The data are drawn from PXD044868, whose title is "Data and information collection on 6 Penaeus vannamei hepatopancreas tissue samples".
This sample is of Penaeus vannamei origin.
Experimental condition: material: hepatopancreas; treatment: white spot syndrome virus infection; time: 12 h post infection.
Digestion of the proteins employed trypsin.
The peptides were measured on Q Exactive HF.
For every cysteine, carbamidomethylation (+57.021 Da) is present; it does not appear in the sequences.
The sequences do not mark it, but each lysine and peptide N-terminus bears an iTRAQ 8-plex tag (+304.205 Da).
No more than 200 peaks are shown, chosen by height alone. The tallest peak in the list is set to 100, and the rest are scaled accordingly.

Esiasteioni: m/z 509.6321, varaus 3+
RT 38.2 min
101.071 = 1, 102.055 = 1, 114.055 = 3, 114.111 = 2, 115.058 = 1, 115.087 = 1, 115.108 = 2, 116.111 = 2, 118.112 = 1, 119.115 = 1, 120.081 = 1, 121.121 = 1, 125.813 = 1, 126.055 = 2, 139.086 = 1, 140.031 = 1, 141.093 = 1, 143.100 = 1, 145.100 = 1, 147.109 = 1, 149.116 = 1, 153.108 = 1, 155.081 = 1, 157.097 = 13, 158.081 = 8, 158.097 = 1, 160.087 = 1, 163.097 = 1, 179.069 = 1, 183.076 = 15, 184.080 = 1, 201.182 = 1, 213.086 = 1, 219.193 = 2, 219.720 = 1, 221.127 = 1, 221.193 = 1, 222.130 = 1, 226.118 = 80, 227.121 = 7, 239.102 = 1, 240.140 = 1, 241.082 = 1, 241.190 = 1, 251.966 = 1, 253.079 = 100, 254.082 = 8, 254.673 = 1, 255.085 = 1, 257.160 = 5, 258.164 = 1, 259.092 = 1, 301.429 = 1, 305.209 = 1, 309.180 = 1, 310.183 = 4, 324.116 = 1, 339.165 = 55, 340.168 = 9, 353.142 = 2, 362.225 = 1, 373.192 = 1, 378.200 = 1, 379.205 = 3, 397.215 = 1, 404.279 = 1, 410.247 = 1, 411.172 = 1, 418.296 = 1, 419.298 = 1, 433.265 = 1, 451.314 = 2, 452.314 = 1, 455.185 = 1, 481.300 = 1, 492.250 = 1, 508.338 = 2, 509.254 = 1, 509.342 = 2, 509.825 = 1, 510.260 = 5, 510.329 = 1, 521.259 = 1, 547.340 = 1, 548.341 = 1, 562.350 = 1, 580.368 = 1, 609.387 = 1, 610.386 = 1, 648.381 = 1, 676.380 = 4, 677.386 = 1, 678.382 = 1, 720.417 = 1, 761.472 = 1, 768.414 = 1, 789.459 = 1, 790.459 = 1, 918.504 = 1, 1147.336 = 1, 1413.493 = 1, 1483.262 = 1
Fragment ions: 102.055 E immonium, 114.111 tag reporter, 115.108 tag reporter, 116.111 tag reporter, 118.112 tag reporter, 119.115 tag reporter, 121.121 tag reporter, 254.673 y2^2, 418.296 b1, 419.298 b1+i, 451.314 y1, 452.314 y1+i, 547.340 b2, 548.341 b2+i, 609.387 y3, 610.386 y3+i, 648.381 a3, 676.380 b3, 677.386 b3+i, 720.417 y4-H2O, 761.472 a4, 789.459 b4, 790.459 b4+i, 918.504 b5
Best match: IEELETGK (good)
Modified residues: only the fixed ones
Formula: C53[13C]14H115N15[15N]2O22
Monoisotopic mass: 1525.8813 Da
Error: -4.5 ppm
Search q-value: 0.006
Protein match: Putative myosin heavy chain, non-muscle-like (C7M84_023302, A0A3R7MQU7)
Position in protein: 1028-1035
Species: Penaeus vannamei
Order not fixed by the main ion series: none